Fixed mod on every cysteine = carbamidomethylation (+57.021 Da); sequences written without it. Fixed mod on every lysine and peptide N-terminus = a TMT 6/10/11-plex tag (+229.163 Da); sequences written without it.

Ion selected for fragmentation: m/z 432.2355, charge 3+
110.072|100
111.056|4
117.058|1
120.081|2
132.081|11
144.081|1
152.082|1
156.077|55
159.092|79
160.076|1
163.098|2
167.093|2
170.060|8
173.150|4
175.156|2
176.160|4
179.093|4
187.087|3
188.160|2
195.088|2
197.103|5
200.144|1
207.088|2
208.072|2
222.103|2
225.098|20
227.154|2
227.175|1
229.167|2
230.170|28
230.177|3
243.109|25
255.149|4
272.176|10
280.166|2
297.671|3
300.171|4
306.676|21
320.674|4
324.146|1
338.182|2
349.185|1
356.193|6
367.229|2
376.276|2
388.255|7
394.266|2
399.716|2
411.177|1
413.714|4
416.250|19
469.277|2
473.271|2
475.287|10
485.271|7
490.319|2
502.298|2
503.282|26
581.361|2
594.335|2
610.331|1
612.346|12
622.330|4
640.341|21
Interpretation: WSHWILSH (99%)
Mods: only the fixed ones
Molecular formula: C60[13C]4H88N15[15N]O13
Calculated mass: 1293.6821 Da
Share of listed intensity explained: 78%
Protein: Argininosuccinate lyase (ASL, P04424)
Taxon: Homo sapiens
Neutral mass: 1293.685 Da
Order taken from the database: none
Peak assignments:
m/z 110.07: immonium H
m/z 159.09: immonium W
m/z 156.08: y1
m/z 230.17: whole tag
m/z 503.28: b2
m/z 243.11: y2
m/z 640.34: b3
m/z 225.10: y2-H2O
m/z 416.25: b1
m/z 612.35: a3
m/z 475.29: a2
m/z 272.18: internal-WI-CO
m/z 485.27: b2-H2O
m/z 388.26: a1
m/z 356.19: y3
m/z 622.33: b3-H2O
m/z 300.17: internal-WI
m/z 413.71: b4++
m/z 320.67: b3++
m/z 338.18: y3-H2O
m/z 469.28: y4
m/z 411.18: internal-SHW
m/z 324.15: internal-HW
m/z 227.18: internal-IL

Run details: Species: Homo sapiens. The sample: run type: fraction series; material: cells; fraction: 8. The peptides come from proteins digested with trypsin. The measurements used Q Exactive HF as the mass spectrometer and HCD for fragmentation.